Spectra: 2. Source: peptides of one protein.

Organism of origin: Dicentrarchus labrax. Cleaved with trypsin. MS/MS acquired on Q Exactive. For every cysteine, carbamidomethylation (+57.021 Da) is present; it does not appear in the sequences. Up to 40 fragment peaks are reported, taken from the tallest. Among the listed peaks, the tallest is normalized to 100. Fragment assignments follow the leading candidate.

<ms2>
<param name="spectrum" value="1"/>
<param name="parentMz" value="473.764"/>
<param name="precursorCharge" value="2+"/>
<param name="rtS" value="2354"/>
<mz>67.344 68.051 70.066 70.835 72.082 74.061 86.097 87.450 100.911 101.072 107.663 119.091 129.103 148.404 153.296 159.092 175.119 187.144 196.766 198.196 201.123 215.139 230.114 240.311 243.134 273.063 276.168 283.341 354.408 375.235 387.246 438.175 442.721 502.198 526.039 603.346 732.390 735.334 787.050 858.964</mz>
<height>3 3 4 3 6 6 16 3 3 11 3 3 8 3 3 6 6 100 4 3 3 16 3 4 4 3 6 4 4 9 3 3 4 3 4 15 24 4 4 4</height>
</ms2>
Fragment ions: 72.082 = imm(V), 74.061 = a1, 86.097 = imm(L/I), 175.119 = y1, 187.144 = a2, 201.123 = int. VT, 215.139 = b2, 243.134 = int. LE, 276.168 = y2, 375.235 = y3, 603.346 = y5, 732.390 = y6
Match: TLEEVVTR
Conf.: 99%
Other contenders: none close

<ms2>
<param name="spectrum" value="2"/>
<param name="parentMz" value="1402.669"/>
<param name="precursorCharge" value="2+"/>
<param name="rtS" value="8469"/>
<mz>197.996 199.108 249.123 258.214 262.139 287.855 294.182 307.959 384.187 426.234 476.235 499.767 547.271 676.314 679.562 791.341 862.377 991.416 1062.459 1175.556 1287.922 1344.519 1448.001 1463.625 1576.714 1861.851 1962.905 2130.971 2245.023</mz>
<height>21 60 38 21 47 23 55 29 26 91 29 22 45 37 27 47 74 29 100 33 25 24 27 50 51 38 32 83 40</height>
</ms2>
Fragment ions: 199.108 = int. PT, 249.123 = b2, 262.139 = y2, 384.187 = int. NPAT, 426.234 = int. PTIN, 476.235 = y4, 547.271 = y5, 676.314 = y6, 791.341 = y7, 862.377 = y8, 991.416 = y9, 1062.459 = y10, 1463.625 = y13, 1576.714 = y14, 1861.851 = y17, 1962.905 = y18, 2130.971 = y20, 2245.023 = y21
Match: TFPTINPATGEVICQIAEADEADVDK
Conf.: 99%
Other contenders: none close

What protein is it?
aldehyde dehydrogenase (NAD(+)) (LOC127367446, A0A8C4I7D7).

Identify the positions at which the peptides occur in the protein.
TFPTINPATGEVICQIAEADEADVDK (90-115), TLEEVVTR (466-473).

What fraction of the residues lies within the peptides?
The peptides cover 34 of the 554 residues, i.e. 6%.